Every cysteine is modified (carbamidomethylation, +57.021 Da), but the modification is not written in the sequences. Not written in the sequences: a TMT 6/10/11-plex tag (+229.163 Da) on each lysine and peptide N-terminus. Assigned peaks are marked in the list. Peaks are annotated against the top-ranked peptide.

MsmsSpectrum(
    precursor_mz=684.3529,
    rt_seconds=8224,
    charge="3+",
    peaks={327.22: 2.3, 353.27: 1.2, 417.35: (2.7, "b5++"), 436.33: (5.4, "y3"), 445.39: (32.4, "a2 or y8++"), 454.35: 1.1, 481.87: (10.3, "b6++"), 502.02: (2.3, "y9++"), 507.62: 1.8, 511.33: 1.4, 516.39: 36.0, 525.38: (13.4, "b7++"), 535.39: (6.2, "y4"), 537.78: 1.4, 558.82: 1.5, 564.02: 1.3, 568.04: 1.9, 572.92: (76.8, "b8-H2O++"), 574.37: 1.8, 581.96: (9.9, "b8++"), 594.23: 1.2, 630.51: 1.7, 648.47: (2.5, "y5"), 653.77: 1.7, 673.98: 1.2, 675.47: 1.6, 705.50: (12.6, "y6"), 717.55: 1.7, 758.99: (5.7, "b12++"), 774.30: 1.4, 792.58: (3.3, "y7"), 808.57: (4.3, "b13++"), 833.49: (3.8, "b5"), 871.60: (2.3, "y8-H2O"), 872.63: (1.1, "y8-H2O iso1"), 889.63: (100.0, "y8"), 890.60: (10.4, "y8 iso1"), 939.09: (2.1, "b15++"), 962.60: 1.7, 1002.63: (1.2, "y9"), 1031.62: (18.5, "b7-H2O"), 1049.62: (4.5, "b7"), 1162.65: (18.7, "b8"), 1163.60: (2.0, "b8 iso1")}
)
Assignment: ENTMQESLPSGIVNFR 0.99
Modifications: only the fixed ones
Chemical formula: C85[13C]4H144N23[15N]O29S
Precursor mass error: +0.6 ppm
Bonds covered: 10 of 15
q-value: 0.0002
Organism: Homo sapiens
Residues whose order the peaks leave open: E1-Q5, N14-F15

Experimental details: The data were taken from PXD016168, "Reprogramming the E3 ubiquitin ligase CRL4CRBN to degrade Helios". The origin of the sample is Homo sapiens. The sample: run type: fraction series; strain: Jurkat; material: cells; health: T-cell acute lymphoblastic leukemia cell line; time: 4 hours; tmt channels: vehicle (DMSO) x3, ALV1 1 µM, ALV2 1 µM; fraction: 18. Peptides were produced with trypsin as the protease. Instrument: Orbitrap Fusion Lumos; fragmentation: CID. Fragments were measured at unit resolution, so match them within 0.5 m/z.